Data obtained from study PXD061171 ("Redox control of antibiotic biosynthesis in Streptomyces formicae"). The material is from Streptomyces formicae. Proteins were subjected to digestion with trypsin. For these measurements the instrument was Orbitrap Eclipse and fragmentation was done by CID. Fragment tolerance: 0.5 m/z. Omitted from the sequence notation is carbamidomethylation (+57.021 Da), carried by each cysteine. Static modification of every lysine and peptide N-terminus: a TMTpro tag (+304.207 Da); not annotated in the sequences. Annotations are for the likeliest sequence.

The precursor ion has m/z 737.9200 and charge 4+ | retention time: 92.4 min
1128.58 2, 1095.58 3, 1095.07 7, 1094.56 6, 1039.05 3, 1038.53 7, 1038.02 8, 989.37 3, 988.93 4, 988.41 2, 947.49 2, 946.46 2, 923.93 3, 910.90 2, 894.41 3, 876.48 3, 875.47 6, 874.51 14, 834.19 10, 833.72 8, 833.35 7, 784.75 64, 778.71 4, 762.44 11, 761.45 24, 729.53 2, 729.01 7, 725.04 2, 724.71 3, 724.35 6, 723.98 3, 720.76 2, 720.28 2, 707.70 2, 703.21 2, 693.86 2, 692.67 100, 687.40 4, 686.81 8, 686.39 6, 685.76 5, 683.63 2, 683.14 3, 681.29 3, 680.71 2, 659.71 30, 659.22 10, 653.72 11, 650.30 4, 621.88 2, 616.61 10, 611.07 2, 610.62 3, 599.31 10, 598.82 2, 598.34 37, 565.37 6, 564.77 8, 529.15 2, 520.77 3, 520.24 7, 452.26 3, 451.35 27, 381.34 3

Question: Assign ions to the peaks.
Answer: 451.35 y1 +K; 598.34 y2 +F; 761.45 y3 +Y; 874.51 y4 +L; 565.37 b2 +FL; 894.41 b5 +EVT; 1128.58 b7 +YA; 564.77 b7^2; 1038.02 b13^2; 1094.56 b14^2 +L; 762.44 y3 iso1; 875.47 y4 iso1

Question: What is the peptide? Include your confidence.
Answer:
* FLEVTYANGDKEVLYFK, secure, 99%

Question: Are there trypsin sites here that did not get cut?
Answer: 1 altogether: after K11.

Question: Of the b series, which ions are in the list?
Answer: b2, b5, b7, b13 and b14.